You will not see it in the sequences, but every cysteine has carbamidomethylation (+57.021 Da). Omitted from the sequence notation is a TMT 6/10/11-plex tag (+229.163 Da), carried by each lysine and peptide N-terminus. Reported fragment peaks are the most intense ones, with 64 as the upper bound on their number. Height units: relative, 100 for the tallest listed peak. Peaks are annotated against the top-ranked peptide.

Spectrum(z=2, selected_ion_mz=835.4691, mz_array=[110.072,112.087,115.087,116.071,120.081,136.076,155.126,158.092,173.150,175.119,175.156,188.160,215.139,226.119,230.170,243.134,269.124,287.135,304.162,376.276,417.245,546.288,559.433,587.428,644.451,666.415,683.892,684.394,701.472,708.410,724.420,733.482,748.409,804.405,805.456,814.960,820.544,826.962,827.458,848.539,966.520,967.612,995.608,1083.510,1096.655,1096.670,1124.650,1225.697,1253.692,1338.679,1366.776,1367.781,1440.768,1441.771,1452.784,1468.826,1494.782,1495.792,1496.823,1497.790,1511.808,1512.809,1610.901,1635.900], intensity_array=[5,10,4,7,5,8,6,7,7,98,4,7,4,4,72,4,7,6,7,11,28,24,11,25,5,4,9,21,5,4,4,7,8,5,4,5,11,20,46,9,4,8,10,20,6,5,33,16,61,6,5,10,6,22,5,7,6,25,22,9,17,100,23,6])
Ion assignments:
* 175.119 = y1+ +R
* 304.162 = y2+ +E
* 417.245 = y3+ +I
* 546.288 = y4+ +E
* 1083.510 = y9+
* 587.428 = b1+ +K
* 644.451 = b2+ +G
* 701.472 = b3+ +G
* 848.539 = b4+ +F
* 995.608 = b5+ +F
* 1124.650 = b6+ +E
* 1253.692 = b7+ +E
* 1366.776 = b8+ +I
* 683.892 = b8++
* 748.409 = b9++ +E
* 158.092 = y1-NH3+
* 287.135 = y2-NH3+
* 559.433 = a1+
* 820.544 = a4+
* 967.612 = a5+
* 1096.655 = a6+
* 1225.697 = a7+
* 826.962 = p-NH3++
* 215.139 = internal EI-CO
* 243.134 = internal EI
* 112.087 = immonium R-NH3
* 120.081 = immonium F
* 230.170 = whole tag
Proposed peptide: KGGFFEEIER, 99%
Theoretical neutral mass: 1668.9241 Da | Explained intensity: 54% | Bonds covered: 9 of 9 | Measured neutral mass: 1668.924 Da

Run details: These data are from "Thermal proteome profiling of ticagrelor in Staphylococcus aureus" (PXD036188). The sample originates from Staphylococcus aureus. Recorded for this sample: tmt mix: ticagrelor doses and temperatures (2D thermal proteome profiling). Cleaved with trypsin. Spectrometer: Q Exactive.